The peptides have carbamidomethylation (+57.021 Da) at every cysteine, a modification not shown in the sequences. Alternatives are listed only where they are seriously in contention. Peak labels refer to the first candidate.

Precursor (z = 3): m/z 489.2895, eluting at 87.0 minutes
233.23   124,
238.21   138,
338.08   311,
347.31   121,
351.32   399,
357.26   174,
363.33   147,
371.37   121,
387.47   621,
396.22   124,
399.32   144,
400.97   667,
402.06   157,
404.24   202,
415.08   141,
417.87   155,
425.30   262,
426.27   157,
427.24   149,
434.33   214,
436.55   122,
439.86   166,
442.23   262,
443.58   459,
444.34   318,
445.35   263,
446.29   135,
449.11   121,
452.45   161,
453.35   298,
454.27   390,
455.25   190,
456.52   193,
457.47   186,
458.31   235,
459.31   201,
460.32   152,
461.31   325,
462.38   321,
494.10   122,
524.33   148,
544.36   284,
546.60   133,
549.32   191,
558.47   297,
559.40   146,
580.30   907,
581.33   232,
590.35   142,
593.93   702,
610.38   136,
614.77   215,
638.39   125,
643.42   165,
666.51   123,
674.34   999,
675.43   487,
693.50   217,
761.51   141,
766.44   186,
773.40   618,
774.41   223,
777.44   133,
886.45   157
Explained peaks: y2 +GR(+6.02) 238.21, y3 +I 351.32, y5 +TQ 580.30, y6 +L 693.50, y6 2+ 347.31, y8 2+ +DV 454.27, b6 674.34, b6 2+ 338.08, b7 +V 773.40, b7 2+ 387.47, b8 +L 886.45, b8 2+ 443.58, b10 2+ +TQ 558.47, b11 2+ +I 614.77, y4-H2O 461.31, b4-H2O 442.23, b12 2+ or y12-H2O 2+ 643.42, y5 isotope 581.33, b6 isotope 675.43, b7 isotope 774.41
Rank 1: R(+6.02)EAPVDVLTQIGR(+6.02)
Assignment confidence: confident, 99%
Modified residues: a heavy SILAC label on R1 and a heavy SILAC label on R13
Elemental formula: C50[13C]12H108N20O20
Theoretical neutral mass: 1464.8451 Da
Explained intensity: 46%
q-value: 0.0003
Taxon: Homo sapiens
Observed mass: 1464.847 Da
Order not fixed by the main ion series: R1-V5, T9-Q10, G12-R13

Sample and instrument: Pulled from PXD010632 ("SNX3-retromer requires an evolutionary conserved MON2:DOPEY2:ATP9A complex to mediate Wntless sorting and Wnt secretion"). The sample comes from Homo sapiens. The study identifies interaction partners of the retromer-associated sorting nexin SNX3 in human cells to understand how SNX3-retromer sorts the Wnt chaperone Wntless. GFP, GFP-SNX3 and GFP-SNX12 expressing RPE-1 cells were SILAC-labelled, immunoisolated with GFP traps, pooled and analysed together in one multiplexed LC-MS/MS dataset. Experimental condition: strain: RPE-1; material: cell lysate; extract: GFP nanotrap immunoprecipitation; silac channels: GFP (light), GFP-SNX3 (medium), GFP-SNX12 (heavy). enzyme=trypsin. The peptide ions were fragmented by CID; the mass spectrometer was LTQ Orbitrap Velos. Fragment masses are of low resolution, good to about 0.5 m/z.